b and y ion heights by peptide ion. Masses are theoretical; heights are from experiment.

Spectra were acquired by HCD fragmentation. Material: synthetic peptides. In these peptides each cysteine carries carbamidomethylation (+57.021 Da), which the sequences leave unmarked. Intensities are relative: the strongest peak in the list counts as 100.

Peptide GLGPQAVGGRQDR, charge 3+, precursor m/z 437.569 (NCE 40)
mz 171.113 abund 41 "b2"
mz 175.119 abund 100 "y1"
mz 228.134 abund 12 "b3"
mz 344.678 abund 13 "y6²⁺"
mz 394.212 abund 24 "y7²⁺"
mz 429.731 abund 60 "y8²⁺"
mz 493.760 abund 81 "y9²⁺"
mz 542.286 abund 31 "y10²⁺"
mz 570.797 abund 62 "y11²⁺"

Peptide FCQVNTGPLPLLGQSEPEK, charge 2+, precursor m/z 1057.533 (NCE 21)
mz 147.113 abund 5 "y1"
mz 308.106 abund 18 "b2"
mz 373.208 abund 77 "y3"
mz 436.165 abund 41 "b3"
mz 502.251 abund 10 "y4"
mz 535.233 abund 57 "b4"
mz 589.283 abund 24 "y5"
mz 649.276 abund 27 "b5"
mz 717.341 abund 7 "y6"
mz 750.324 abund 51 "b6"
mz 774.363 abund 56 "y7"
mz 807.345 abund 20 "b7"
mz 839.954 abund 3 "y16²⁺"
mz 887.447 abund 29 "y8"
mz 903.983 abund 23 "y17²⁺"
mz 983.999 abund 5 "y18²⁺"
mz 1017.482 abund 37 "b9"
mz 1097.584 abund 100 "y10"
mz 1114.535 abund 1 "b10"
mz 1227.619 abund 12 "b11"
mz 1307.721 abund 51 "y12"
mz 1340.703 abund 17 "b12"
mz 1364.742 abund 85 "y13"
mz 1397.725 abund 1 "b13"
mz 1465.790 abund 32 "y14"
mz 1525.783 abund 7 "b14"
mz 1579.833 abund 48 "y15"
mz 1612.815 abund 2 "b15"
mz 1678.901 abund 12 "y16"
mz 1741.858 abund 18 "b16"
mz 1806.960 abund 3 "y17"

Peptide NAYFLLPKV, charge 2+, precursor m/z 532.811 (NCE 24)
mz 118.086 abund 2 "y1"
mz 186.087 abund 47 "b2"
mz 246.181 abund 6 "y2"
mz 343.234 abund 66 "y3"
mz 349.151 abund 43 "b3"
mz 358.739 abund 3 "y6²⁺"
mz 440.271 abund 7 "y7²⁺"
mz 456.318 abund 27 "y4"
mz 474.271 abund 2 "b8²⁺"
mz 475.789 abund 2 "y8²⁺"
mz 496.219 abund 11 "b4"
mz 569.402 abund 30 "y5"
mz 609.303 abund 13 "b5"
mz 716.471 abund 65 "y6"
mz 722.387 abund 11 "b6"
mz 819.440 abund 1 "b7"
mz 879.534 abund 100 "y7"
mz 950.571 abund 7 "y8"

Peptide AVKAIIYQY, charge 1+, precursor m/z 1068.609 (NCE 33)
mz 171.113 abund 4 "b2"
mz 299.208 abund 19 "b3"
mz 310.140 abund 7 "y2"
mz 370.245 abund 100 "b4"
mz 473.203 abund 6 "y3"
mz 483.329 abund 86 "b5"
mz 596.413 abund 36 "b6"
mz 759.476 abund 18 "b7"
mz 887.535 abund 9 "b8"
mz 898.503 abund 5 "y7"

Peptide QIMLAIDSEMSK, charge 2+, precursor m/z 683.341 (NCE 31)
mz 147.113 abund 39 "y1"
mz 234.145 abund 20 "y2"
mz 242.150 abund 32 "b2"
mz 365.185 abund 23 "y3"
mz 373.190 abund 19 "b3"
mz 486.274 abund 6 "b4"
mz 581.260 abund 32 "y5"
mz 696.287 abund 52 "y6"
mz 809.371 abund 60 "y7"
mz 880.408 abund 100 "y8"
mz 993.492 abund 51 "y9"
mz 1124.533 abund 80 "y10"

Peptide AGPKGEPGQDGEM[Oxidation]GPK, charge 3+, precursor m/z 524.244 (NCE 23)
mz 129.066 abund 5 "b2"
mz 147.113 abund 1 "y1"
mz 244.166 abund 2 "y2"
mz 270.642 abund 1 "b6²⁺"
mz 301.187 abund 5 "y3"
mz 317.647 abund 3 "y6²⁺"
mz 319.169 abund 8 "b7²⁺"
mz 347.680 abund 29 "b8²⁺"
mz 354.214 abund 2 "b4"
mz 375.160 abund 19 "y7²⁺"
mz 411.709 abund 68 "b9²⁺"
mz 439.190 abund 22 "y8²⁺"
mz 448.222 abund 6 "y4"
mz 469.222 abund 35 "b10²⁺"
mz 497.733 abund 7 "b11²⁺"
mz 516.227 abund 21 "y10²⁺"
mz 540.278 abund 56 "b6"
mz 562.254 abund 3 "b12²⁺"
mz 577.265 abund 7 "y5"
mz 634.286 abund 41 "y6"
mz 635.772 abund 3 "b13²⁺"
mz 637.330 abund 2 "b7"
mz 664.283 abund 2 "b14²⁺"
mz 673.306 abund 2 "y13²⁺"
mz 694.352 abund 38 "b8"
mz 721.833 abund 6 "y14²⁺"
mz 749.313 abund 100 "y7"
mz 822.410 abund 10 "b9"
mz 877.372 abund 6 "y8"
mz 934.393 abund 3 "y9"

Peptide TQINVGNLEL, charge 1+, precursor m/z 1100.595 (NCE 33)
mz 230.114 abund 100 "b2"
mz 261.145 abund 3 "y2"
mz 343.198 abund 28 "b3"
mz 457.241 abund 42 "b4"
mz 556.309 abund 28 "b5"
mz 613.330 abund 6 "b6"
mz 644.361 abund 3 "y6"
mz 727.373 abund 7 "b7"
mz 840.457 abund 9 "b8"